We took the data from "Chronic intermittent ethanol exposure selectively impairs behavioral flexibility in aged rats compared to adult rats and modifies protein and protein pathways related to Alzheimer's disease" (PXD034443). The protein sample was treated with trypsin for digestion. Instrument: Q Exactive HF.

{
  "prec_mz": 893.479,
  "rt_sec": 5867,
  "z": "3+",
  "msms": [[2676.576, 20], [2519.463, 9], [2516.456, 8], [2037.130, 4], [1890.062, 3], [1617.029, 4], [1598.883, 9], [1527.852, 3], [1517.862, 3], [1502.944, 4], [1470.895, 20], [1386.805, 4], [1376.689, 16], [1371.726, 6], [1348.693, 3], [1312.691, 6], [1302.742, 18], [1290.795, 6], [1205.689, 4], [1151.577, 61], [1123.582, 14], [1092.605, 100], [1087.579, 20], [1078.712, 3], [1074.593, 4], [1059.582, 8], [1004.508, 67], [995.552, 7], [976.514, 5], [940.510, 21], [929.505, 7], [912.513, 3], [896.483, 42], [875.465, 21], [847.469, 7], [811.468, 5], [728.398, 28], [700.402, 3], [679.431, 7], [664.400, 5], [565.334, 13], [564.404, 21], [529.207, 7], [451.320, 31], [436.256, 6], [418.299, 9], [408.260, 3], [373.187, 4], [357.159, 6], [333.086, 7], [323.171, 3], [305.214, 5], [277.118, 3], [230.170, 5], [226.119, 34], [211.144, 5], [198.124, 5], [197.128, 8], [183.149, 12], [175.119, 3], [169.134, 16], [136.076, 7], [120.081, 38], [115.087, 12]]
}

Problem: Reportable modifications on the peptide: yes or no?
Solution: Yes, report a TMTpro tag on the N-terminus, oxidation on M2, carbamidomethylation on C13 and a TMTpro tag on K17.

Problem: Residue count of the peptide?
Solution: 17 residues long.

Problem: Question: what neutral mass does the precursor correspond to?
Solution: 2677.415 Da [(m/z − 1.00728) × 3].

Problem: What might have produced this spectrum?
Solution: (+304.21)-LM(+15.99)YFEFPQPLPVC(+57.02)GDIK(+304.21) [confident, 99%]

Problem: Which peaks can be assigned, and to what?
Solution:
- 120.081: imm(F)
- 136.076: imm(Y)
- 169.134: int(PV-CO)
- 183.149: int(PL-CO)
- 197.128: int(PV)
- 198.124: int(PQ-CO)
- 211.144: int(PL)
- 226.119: int(PQ)
- 277.118: int(FE)
- 305.214: intact tag
- 323.171: int(PQP)
- 333.086: int(C(+57.02)GD)
- 357.159: int(PVC(+57.02))
- 373.187: int(FPQ)
- 418.299: b1
- 436.256: int(PQPL)
- 451.320: y1
- 529.207: int(PVC(+57.02)GD)
- 564.404: y2
- 565.334: b2
- 664.400: b3-CH4SO
- 679.431: y3
- 700.402: a3
- 728.398: b3
- 811.468: b4-CH4SO
- 847.469: a4
- 875.465: b4
- 896.483: y5
- 940.510: b5-CH4SO
- 976.514: a5
- 995.552: y6
- 1004.508: b5
- 1074.593: y7-H2O
- 1087.579: b6-CH4SO
- 1092.605: y7
- 1123.582: a6
- 1151.577: b6
- 1205.689: y8
- 1302.742: y9
- 1312.691: b8-CH4SO
- 1348.693: a8
- 1376.689: b8
- 1527.852: y11

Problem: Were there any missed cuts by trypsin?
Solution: It has none.

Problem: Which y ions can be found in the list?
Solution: y1, y2, y3, y5, y6, y7, y8, y9 and y11.